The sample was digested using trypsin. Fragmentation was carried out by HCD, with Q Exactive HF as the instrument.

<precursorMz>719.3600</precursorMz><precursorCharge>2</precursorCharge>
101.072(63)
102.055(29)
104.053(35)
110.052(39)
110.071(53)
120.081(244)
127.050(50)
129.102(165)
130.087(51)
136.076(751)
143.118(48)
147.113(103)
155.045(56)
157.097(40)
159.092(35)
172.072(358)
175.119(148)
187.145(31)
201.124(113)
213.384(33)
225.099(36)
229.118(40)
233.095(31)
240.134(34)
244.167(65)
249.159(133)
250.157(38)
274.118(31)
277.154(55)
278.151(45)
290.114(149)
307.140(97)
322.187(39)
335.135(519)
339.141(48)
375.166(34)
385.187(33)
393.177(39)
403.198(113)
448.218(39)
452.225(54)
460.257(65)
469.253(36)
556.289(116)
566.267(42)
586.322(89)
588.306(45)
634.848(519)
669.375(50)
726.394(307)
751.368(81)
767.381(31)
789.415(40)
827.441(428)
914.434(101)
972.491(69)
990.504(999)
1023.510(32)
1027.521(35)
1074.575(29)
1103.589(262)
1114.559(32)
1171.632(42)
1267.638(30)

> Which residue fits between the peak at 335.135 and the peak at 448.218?
Gap of 113.083 observed, consistent with residue mass 113.084 for leucine or isoleucine (L/I).

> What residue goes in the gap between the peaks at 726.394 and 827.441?
It works out to 101.047, which fits threonine (T) (residue mass 101.048).

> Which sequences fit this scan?
GNYIYTGLSFFR
ID confidence: 0.99
Other contenders: none

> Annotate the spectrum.
175.119 = y1+ +R; 322.187 = y2+ +F; 469.253 = y3+ +F; 556.289 = y4+ +S; 669.375 = y5+ +L; 726.394 = y6+ +G; 827.441 = y7+ +T; 990.504 = y8+ +Y; 1103.589 = y9+ +I; 172.072 = b2+ +GN; 335.135 = b3+ +Y; 448.218 = b4+ +I; 452.225 = y3-NH3+; 972.491 = y8-H2O+; 155.045 = b2-NH3+; 307.140 = a3+; 201.124 = LS internal; 249.159 = YI-CO internal; 277.154 = YI internal; 120.081 = immonium F; 136.076 = immonium Y